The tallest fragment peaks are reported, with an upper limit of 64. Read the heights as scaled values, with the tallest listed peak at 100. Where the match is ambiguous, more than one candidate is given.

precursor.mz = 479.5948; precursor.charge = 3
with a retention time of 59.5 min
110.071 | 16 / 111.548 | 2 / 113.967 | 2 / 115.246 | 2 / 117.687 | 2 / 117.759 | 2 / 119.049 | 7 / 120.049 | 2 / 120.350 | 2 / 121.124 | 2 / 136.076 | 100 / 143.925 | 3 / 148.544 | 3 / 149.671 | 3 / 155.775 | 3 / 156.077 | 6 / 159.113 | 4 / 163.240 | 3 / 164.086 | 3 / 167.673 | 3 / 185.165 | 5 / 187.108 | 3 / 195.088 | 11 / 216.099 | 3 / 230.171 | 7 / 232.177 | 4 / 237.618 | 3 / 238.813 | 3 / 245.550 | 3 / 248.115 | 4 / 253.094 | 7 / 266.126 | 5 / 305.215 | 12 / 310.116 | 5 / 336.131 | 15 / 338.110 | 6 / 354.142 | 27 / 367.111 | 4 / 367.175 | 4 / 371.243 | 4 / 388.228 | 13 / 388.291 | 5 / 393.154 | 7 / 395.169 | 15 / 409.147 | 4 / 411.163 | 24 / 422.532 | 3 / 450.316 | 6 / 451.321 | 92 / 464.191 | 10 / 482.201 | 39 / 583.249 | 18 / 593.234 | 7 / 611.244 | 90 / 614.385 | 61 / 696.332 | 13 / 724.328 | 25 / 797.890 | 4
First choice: TDHGAEIVYK[+304.2071]
Chance of being right: 99%
Close rivals: none found
Modified residues: a TMTpro tag on K10 | Intensity explained: 81% | Bond coverage: 7 of 9 | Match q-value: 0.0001 | Protein: Microtubule-associated protein tau (Mapt, P10637) | Organism: Mus musculus | Neutral mass: 1435.763 Da | Order not fixed by the main ion series: T1-H3
Explained peaks: imm. H = 110.071, imm. Y = 136.076, int(HG) = 195.088, int(DH) = 253.094, int(HGA) = 266.126, cleaved tag = 305.215, int(DHG) = 310.116, b3-H2O = 336.131, b3 = 354.142, b4-H2O = 393.154, int(HGAE) = 395.169, b4 = 411.163, y1 = 451.321, b5-H2O = 464.191, b5 = 482.201, a6 = 583.249, b6-H2O = 593.234, b6 = 611.244, y2 = 614.385, a7 = 696.332, b7 = 724.328

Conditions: The analysed material came from Mus musculus. Conditions of this sample: strain: Ts65Dn x B6C3F1 offspring; material: cerebral cortex synaptic fraction; extract: Triton-insoluble synaptic fraction. Digest: trypsin. Mass spectrometer: Orbitrap Fusion.